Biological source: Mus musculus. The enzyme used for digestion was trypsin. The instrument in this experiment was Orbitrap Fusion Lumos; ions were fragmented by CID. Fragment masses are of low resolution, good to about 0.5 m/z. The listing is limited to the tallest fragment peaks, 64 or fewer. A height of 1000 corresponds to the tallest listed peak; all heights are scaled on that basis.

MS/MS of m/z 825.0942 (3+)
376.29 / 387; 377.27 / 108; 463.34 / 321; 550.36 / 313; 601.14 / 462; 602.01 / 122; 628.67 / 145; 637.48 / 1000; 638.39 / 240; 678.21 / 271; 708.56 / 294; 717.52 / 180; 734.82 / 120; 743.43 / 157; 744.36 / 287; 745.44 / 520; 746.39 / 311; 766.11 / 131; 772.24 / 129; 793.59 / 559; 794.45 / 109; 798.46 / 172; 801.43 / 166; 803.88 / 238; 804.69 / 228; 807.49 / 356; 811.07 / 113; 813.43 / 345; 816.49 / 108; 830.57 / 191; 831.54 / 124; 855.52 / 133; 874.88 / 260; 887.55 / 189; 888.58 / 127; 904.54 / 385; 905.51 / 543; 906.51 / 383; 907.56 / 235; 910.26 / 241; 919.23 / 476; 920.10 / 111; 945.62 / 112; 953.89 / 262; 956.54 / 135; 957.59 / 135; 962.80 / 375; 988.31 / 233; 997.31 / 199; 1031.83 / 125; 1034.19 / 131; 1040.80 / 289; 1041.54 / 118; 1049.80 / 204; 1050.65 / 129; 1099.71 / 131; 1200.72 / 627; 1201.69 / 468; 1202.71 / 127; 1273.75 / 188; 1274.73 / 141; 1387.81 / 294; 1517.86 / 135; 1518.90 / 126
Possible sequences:
1. (+229.16)-GVLW(+31.99)IGPDTPGYTM(+15.99)ASSSK(+229.16) (probable, 85%)
Modified residues: a TMT 6/10/11-plex tag on the N-terminus, dioxidation on W4, oxidation on M14 and a TMT 6/10/11-plex tag on K19 | Elemental formula: C104[13C]8H175N23[15N]2O35S | Theoretical neutral mass: 2472.2612 Da | Error: -0.2 ppm | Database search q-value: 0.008 | Protein match: Obscurin (Obscn, A2AAJ9) | Species: Mus musculus
Matched peaks:
376.29 / 387 = y1; 377.27 / 108 = y1 M+1; 463.34 / 321 = y2; 550.36 / 313 = y3; 601.14 / 462 = b9²⁺; 602.01 / 122 = unknown; 628.67 / 145 = unknown; 637.48 / 1000 = y4 or y10²⁺; 638.39 / 240 = unknown; 678.21 / 271 = b11²⁺; 708.56 / 294 = y5; 717.52 / 180 = b4; 734.82 / 120 = unknown; 743.43 / 157 = unknown; 744.36 / 287 = unknown; 745.44 / 520 = y12²⁺; 746.39 / 311 = unknown; 766.11 / 131 = unknown; 772.24 / 129 = unknown; 793.59 / 559 = unknown; 794.45 / 109 = unknown; 798.46 / 172 = unknown; 801.43 / 166 = unknown; 803.88 / 238 = unknown; 804.69 / 228 = unknown; 807.49 / 356 = unknown; 811.07 / 113 = unknown; 813.43 / 345 = unknown; 816.49 / 108 = unknown; 830.57 / 191 = b5; 831.54 / 124 = b5 M+1; 855.52 / 133 = y6; 874.88 / 260 = unknown; 887.55 / 189 = b6; 888.58 / 127 = b6 M+1; 904.54 / 385 = unknown; 905.51 / 543 = unknown; 906.51 / 383 = unknown; 907.56 / 235 = unknown; 910.26 / 241 = unknown; 919.23 / 476 = b15²⁺; 920.10 / 111 = unknown; 945.62 / 112 = unknown; 953.89 / 262 = unknown; 956.54 / 135 = y7; 957.59 / 135 = unknown; 962.80 / 375 = b16²⁺; 988.31 / 233 = y16²⁺; 997.31 / 199 = unknown; 1031.83 / 125 = unknown; 1034.19 / 131 = unknown; 1040.80 / 289 = unknown; 1041.54 / 118 = unknown; 1049.80 / 204 = b18²⁺; 1050.65 / 129 = unknown; 1099.71 / 131 = b8; 1200.72 / 627 = b9; 1201.69 / 468 = b9 M+1; 1202.71 / 127 = unknown; 1273.75 / 188 = y10; 1274.73 / 141 = y10 M+1; 1387.81 / 294 = unknown; 1517.86 / 135 = b12; 1518.90 / 126 = b12 M+1